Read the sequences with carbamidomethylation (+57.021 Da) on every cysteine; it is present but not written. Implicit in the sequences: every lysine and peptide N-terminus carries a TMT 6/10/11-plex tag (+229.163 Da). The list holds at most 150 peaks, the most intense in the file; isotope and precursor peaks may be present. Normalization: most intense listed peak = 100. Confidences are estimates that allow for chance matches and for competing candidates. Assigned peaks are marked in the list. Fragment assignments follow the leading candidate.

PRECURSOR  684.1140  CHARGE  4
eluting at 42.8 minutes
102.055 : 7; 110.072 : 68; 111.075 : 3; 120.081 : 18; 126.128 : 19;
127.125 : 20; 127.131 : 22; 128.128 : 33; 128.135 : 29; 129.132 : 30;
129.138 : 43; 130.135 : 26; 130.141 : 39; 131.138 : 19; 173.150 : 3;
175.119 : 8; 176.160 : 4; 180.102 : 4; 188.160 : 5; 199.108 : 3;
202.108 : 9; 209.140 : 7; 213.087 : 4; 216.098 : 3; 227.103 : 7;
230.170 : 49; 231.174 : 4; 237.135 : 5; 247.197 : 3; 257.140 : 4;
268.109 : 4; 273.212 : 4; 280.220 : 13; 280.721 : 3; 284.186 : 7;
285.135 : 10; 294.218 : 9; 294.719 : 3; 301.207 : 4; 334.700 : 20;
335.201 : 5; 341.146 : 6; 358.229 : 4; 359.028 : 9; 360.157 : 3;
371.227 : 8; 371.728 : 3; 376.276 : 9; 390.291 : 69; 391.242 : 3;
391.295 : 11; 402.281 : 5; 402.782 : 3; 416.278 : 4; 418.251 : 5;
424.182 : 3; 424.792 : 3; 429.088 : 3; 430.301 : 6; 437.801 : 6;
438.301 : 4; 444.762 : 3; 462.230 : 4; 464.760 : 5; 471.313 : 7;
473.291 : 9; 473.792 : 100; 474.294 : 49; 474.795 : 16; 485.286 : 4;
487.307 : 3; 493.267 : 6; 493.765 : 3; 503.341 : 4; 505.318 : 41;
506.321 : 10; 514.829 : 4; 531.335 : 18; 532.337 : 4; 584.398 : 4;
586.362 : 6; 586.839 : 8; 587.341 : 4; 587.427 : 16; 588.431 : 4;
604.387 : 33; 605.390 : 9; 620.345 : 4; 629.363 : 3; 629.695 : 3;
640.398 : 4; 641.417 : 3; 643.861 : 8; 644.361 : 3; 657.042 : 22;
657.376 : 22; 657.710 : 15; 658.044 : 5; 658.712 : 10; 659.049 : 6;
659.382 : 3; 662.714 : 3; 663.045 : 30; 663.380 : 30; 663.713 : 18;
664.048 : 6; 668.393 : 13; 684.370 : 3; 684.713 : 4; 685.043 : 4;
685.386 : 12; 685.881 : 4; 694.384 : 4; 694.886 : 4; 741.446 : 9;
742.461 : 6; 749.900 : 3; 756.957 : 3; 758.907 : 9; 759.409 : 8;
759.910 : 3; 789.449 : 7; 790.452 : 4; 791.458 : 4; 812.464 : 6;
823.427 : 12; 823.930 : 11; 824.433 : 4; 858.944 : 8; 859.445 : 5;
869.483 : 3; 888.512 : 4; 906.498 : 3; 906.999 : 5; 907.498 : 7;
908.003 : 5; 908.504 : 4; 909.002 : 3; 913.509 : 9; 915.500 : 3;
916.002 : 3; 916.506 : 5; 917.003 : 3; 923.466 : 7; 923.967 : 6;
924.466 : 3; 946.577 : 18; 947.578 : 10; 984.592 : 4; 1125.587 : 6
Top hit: no confident match
Observed mass: 2732.427 Da

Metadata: This one is from Mus musculus. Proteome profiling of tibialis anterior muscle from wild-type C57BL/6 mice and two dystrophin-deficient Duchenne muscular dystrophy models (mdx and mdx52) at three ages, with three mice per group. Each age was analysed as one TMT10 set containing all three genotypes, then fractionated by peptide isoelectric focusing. Conditions of this sample: strain: C57BL/6 background; material: tibialis anterior muscle; health: mixed: healthy and Duchenne muscular dystrophy models; multiplexed genotypes: wild type, mdx, mdx52 (3 mice each); fraction: IEF fraction 65. Digestion: trypsin. The peptide ions were fragmented by HCD; the mass spectrometer was Q Exactive.